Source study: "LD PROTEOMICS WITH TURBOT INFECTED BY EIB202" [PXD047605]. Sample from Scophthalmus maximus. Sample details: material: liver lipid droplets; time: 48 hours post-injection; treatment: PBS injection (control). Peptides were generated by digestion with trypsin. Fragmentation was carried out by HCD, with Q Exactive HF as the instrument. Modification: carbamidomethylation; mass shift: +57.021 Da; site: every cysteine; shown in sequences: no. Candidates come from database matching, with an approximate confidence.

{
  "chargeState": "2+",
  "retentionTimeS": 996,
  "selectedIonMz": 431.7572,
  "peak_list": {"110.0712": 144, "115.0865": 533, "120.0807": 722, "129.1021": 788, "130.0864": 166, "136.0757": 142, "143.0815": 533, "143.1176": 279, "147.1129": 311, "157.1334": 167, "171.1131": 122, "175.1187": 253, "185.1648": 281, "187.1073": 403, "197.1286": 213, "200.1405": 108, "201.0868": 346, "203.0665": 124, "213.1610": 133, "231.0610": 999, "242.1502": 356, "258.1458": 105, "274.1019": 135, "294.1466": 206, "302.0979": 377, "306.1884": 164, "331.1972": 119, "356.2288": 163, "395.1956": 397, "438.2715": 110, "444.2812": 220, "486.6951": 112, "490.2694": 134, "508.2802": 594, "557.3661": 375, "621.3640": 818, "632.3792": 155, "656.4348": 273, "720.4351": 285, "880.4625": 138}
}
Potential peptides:
1) AAVLLTM[Oxidation]K (confidence 99%)
PTMs: oxidation on M7 | Elemental formula: C38H71N9O11S | Calculated monoisotopic mass: 861.4994 Da | Precursor mass error: +0.5 ppm | Share of listed intensity explained: 51% | Bonds covered: 6 of 7 | Measured neutral mass: 861.500 Da | Order not shown by the fragments: none
Ion assignments:
y5	621.3640
y1-H2O	129.1021
y4	508.2802
a2	115.0865
b2	143.0815
y3	395.1956
y5-CH4SO	557.3661
b3	242.1502
y1	147.1129
y6	720.4351
y6-CH4SO	656.4348
y4-CH4SO	444.2812
y2	294.1466
y1-NH3	130.0864
y4-H2O	490.2694
y3-CH4SO	331.1972